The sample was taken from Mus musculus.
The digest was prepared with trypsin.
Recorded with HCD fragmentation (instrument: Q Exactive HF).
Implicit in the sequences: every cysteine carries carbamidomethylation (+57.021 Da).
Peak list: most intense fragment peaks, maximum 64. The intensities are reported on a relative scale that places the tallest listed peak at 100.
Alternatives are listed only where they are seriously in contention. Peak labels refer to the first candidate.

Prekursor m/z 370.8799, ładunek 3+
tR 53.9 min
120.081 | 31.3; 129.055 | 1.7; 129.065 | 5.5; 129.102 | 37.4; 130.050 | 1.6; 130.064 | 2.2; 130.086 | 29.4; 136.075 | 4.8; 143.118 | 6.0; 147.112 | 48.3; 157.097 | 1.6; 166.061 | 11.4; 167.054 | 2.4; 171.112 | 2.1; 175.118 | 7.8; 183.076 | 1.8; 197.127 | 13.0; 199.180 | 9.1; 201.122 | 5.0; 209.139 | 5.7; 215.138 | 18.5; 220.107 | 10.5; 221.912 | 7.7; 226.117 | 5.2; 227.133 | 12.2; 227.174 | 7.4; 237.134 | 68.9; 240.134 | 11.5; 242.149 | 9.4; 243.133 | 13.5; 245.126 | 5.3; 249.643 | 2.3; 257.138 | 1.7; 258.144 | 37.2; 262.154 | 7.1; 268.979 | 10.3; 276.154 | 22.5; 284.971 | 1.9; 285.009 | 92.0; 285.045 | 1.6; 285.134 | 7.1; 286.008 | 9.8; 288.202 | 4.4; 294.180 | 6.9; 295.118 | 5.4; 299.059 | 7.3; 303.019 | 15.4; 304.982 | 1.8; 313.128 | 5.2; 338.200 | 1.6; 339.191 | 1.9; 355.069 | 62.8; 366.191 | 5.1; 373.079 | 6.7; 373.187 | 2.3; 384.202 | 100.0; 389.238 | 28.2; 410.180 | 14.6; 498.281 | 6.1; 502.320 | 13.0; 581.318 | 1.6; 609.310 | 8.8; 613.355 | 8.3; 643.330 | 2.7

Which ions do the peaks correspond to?
147.112 -> y1 +K | 276.154 -> y2 +E | 389.238 -> y3 +L | 502.320 -> y4 +I | 237.134 -> b2 +VH | 384.202 -> b3 +F | 609.310 -> b5 +PQ | 129.102 -> y1-H2O | 130.086 -> y1-NH3 | 258.144 -> y2-H2O | 613.355 -> y5-NH3 | 366.191 -> b3-H2O | 209.139 -> a2 | 581.318 -> a5 | 199.180 -> int(IL-CO) | 215.138 -> int(LE-CO) | 226.117 -> int(PQ) | 227.174 -> int(IL) | 242.149 -> int(QI) | 243.133 -> int(LE) | 245.126 -> int(FP) | 257.138 -> int(HF-CO) | 285.134 -> int(HF) | 373.187 -> int(FPQ) | 120.081 -> imm. F

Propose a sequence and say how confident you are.
VHFPQILEK
Certainty: 99%
Lower-ranked matches: none

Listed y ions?
y1, y2, y3 and y4.

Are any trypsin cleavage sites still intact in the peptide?
No missed cleavages.

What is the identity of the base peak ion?
That's b3 at m/z 384.202, in other words the first 3 residues (VHF), charge 1+.